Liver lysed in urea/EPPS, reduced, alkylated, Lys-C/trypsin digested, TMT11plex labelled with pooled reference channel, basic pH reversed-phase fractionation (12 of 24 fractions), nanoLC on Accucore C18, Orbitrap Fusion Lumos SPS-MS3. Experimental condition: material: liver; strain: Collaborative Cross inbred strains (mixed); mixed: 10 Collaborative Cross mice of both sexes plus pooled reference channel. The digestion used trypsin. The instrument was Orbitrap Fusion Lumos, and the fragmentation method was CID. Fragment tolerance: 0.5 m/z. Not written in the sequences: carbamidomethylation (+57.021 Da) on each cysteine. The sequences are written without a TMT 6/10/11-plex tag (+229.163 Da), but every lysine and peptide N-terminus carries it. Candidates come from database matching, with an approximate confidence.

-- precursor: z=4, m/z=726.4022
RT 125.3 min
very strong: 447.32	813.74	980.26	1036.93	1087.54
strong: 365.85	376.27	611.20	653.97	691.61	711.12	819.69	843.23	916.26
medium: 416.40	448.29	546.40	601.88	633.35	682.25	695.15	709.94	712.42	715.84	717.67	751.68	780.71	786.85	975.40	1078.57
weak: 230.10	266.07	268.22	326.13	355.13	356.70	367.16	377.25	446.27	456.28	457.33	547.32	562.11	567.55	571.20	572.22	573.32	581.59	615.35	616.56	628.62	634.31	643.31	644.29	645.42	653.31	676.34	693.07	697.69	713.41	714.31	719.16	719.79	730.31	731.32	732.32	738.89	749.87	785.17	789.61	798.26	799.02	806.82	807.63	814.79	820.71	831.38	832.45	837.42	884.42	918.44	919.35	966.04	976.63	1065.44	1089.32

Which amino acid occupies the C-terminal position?
K, lysine.

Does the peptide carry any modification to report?
No reportable modification.

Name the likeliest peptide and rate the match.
{"AIFDLEGWQVSHAFQITPSVAK": 0.99}

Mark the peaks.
[(376.27, "y1"), (447.32, "y2"), (546.40, "y3"), (633.35, "y4"), (365.85, "y5 2+"), (831.38, "y6"), (416.40, "y6 2+"), (676.34, "b4"), (975.40, "b7"), (916.26, "b14 2+"), (980.26, "b15 2+"), (1036.93, "b16 2+"), (1087.54, "b17 2+"), (712.42, "y5-H2O"), (377.25, "y1 isotope"), (448.29, "y2 isotope"), (547.32, "y3 isotope"), (634.31, "y4 isotope"), (832.45, "y6 isotope")]

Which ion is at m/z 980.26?
m/z 980.26 is b15 2+: the first 15 residues (AIFDLEGWQVSHAFQ), charge 2+.

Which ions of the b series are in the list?
b4, b7, b14, b15, b16 and b17.

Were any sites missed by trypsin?
No missed cleavages.